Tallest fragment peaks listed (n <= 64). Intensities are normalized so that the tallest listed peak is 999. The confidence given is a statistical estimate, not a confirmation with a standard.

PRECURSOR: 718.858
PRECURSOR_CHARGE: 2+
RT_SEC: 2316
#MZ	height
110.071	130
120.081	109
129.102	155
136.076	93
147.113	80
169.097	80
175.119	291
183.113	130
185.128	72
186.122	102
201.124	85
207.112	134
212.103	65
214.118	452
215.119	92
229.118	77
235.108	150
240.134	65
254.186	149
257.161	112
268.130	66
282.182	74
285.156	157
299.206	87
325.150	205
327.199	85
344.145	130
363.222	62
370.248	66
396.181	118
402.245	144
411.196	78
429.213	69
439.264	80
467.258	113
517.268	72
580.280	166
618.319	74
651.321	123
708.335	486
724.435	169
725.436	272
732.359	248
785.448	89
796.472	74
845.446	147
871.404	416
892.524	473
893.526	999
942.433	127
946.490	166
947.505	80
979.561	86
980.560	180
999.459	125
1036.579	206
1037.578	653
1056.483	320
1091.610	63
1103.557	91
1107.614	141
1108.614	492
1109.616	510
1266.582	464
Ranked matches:
  LDDFTINTN(deam)GGLR | 90%
Modified residues: deamidation on N9
Molecular formula: C61H97N17O23
Calculated mass: 1435.6943 Da
Intensity explained: 13%
Cleavages seen: 9 of 12
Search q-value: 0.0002
Source protein: Solute carrier family 26 member 3 (SLC26A3, F1N207)
Species: Bos taurus
Identified fragments: {"175.119": "y1", "732.359": "y7", "946.490": "y9", "845.446": "y8", "402.245": "y4", "344.145": "b3", "120.081": "immonium F", "201.124": "a2", "229.118": "b2", "618.319": "y6", "517.268": "y5"}

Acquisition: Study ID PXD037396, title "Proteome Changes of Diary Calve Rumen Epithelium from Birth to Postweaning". Taxonomy: Bos taurus. The study follows how the rumen epithelium of dairy calves changes in protein make-up from birth to after weaning. Male Holstein calves were sampled at day 0, 30, 60 and 90 of age, five per age. Their rumen epithelium was profiled by label-free shotgun proteomics. Protease used: trypsin. Which instrument and fragmentation? Q Exactive HF and HCD.